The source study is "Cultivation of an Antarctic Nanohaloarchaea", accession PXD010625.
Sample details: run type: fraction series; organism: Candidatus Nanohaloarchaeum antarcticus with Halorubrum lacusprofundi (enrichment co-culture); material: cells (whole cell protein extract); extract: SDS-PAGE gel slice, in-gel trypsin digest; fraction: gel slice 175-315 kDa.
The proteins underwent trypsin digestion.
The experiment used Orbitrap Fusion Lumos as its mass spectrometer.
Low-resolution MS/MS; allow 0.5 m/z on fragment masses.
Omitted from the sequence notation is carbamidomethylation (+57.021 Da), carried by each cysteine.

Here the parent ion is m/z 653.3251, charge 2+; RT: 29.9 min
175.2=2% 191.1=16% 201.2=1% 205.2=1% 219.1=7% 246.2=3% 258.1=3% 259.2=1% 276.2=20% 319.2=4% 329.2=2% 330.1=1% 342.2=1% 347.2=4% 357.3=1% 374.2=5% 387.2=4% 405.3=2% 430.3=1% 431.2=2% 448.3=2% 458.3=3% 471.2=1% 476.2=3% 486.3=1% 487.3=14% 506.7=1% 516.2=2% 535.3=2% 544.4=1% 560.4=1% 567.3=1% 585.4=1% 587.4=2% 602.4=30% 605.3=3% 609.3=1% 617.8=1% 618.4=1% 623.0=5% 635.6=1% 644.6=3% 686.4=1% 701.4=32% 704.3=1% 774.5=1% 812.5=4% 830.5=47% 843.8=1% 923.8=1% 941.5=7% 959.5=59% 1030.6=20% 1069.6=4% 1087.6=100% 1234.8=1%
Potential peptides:
  AFGAEEVDLQAR, probability 0.99
Calculated monoisotopic mass: 1304.6361 Da
Error: -0.3 ppm
Share of listed intensity explained: 89%
Bond coverage: 10 of 11
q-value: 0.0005
Measured neutral mass: 1304.636 Da
Order not fixed by the main ion series: A1-F2
Labelled peaks:
- 175.2: y1
- 246.2: y2
- 374.2: y3
- 487.3: y4
- 602.4: y5
- 701.4: y6
- 830.5: y7
- 959.5: y8
- 1030.6: y9
- 1087.6: y10
- 219.1: b2
- 276.2: b3
- 347.2: b4
- 476.2: b5
- 605.3: b6
- 704.3: b7
- 812.5: y7-H2O
- 941.5: y8-H2O
- 1069.6: y10-H2O
- 258.1: b3-H2O
- 329.2: b4-H2O
- 458.3: b5-H2O
- 191.1: a2
- 319.2: a4
- 644.6: precursor-H2O(2+)